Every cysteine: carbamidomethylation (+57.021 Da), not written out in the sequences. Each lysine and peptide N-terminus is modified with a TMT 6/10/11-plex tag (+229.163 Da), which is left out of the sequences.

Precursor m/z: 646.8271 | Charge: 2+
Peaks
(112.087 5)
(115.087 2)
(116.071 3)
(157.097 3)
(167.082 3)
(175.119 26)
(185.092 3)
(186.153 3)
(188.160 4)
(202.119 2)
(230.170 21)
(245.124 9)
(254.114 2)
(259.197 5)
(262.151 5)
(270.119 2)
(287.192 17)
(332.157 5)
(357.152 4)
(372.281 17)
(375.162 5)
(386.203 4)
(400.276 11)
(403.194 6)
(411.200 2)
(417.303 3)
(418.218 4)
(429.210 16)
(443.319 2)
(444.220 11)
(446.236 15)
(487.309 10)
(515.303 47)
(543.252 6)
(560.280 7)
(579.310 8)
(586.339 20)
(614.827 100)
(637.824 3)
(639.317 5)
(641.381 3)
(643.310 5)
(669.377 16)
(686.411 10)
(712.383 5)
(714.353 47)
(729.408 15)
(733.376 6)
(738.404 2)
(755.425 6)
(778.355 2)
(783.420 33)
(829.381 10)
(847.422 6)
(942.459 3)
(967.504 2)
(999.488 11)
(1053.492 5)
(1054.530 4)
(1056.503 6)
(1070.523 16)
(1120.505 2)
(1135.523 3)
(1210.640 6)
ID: GIDAM[Oxidation]NPSSR
ID confidence: 0.99
Modified residues: oxidation on M5
Calculated monoisotopic mass: 1291.6393 Da
Precursor mass error: +0.2 ppm
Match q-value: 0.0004
Species: Homo sapiens
Assigned peaks: 614.827 = prec-CH4SO²⁺ | 515.303 = b3 | 714.353 = y7-CH4SO | 783.420 = b6-CH4SO | 175.119 = y1 | 230.170 = cleaved tag | 586.339 = b4 | 372.281 = a2 | 287.192 = b1 | 669.377 = b5-CH4SO | 429.210 = y4-NH3 | 446.236 = y4 | 400.276 = b2 | 487.309 = a3 | 829.381 = y8-CH4SO | 245.124 = y2-NH3 | 560.280 = y5 | 733.376 = b5 | 543.252 = y5-NH3 | 847.422 = b6 | 112.087 = Imm-R-NH3 | 262.151 = y2 | 332.157 = y3-NH3 | 259.197 = a1 | 942.459 = y9-CH4SO | 637.824 = prec-H2O²⁺ | 967.504 = b8-CH4SO | 778.355 = y7

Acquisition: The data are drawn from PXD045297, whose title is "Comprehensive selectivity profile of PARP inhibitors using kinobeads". The sample material stems from Homo sapiens. The sample: material: lysate mix of HEK293, K-562, HepG2 cells and placenta; method: kinobeads pull-down, TMT labelled. The digestion used trypsin.